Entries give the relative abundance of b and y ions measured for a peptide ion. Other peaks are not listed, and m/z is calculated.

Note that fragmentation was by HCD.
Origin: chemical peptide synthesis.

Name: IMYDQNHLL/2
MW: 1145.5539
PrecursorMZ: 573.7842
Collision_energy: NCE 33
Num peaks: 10
132.102 4 y(1)
245.132 31 b(2)
245.186 3 y(2)
382.245 21 y(3)
496.288 10 y(4)
624.346 13 y(5)
739.373 31 y(6)
902.437 100 y(7)
1015.467 2 b(8)
1033.477 39 y(8)

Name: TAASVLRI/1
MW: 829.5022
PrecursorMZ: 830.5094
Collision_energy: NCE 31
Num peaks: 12
173.092 19 b(2)
244.129 27 b(3)
288.203 19 y(2)
331.161 63 b(4)
401.287 18 y(3)
430.230 46 b(5)
500.355 11 y(4)
543.314 21 b(6)
587.388 8 y(5)
658.425 7 y(6)
699.415 100 b(7)
729.462 13 y(7)

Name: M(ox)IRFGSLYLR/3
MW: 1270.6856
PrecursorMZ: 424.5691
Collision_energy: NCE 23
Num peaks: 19
175.119 7 y(1)
209.118 1 b(3)^2
226.137 13 y(3)^2
261.127 2 b(2)
282.679 10 y(4)^2
288.203 27 y(2)
311.163 4 b(5)^2
326.195 2 y(5)^2
354.679 11 b(6)^2
411.221 3 b(7)^2
417.228 3 b(3)
451.266 100 y(3)
506.290 33 y(8)^2
562.832 18 y(9)^2
564.350 18 y(4)
621.318 8 b(5)
651.382 7 y(5)
708.350 29 b(6)
821.434 10 b(7)

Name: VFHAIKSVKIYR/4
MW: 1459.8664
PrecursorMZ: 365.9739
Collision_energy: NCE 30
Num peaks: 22
175.119 19 y(1)
247.144 2 b(2)
290.184 10 y(4)^2
338.182 34 y(2)
339.719 3 y(5)^2
375.238 3 b(10)^3
383.235 12 y(6)^2
384.203 6 b(3)
405.584 100 y(10)^3
447.282 30 y(7)^2
451.266 56 y(3)
454.607 33 y(11)^3
503.824 11 y(8)^2
539.343 50 y(9)^2
568.324 1 b(5)
579.361 40 y(4)
607.872 11 y(10)^2
678.430 12 y(5)
765.462 29 y(6)
783.451 1 b(7)
893.557 12 y(7)
1006.641 2 y(8)

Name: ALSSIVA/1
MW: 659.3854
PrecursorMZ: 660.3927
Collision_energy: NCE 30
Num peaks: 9
185.128 23 b(2)
189.123 15 y(2)
272.160 23 b(3)
302.207 8 y(3)
359.193 65 b(4)
389.239 7 y(4)
472.277 100 b(5)
476.271 8 y(5)
571.345 45 b(6)

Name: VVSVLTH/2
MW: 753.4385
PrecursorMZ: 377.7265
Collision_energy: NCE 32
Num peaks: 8
156.077 100 y(1)
199.144 18 b(2)
257.124 70 y(2)
286.176 4 b(3)
370.208 27 y(3)
469.277 5 y(4)
556.309 40 y(5)
655.377 8 y(6)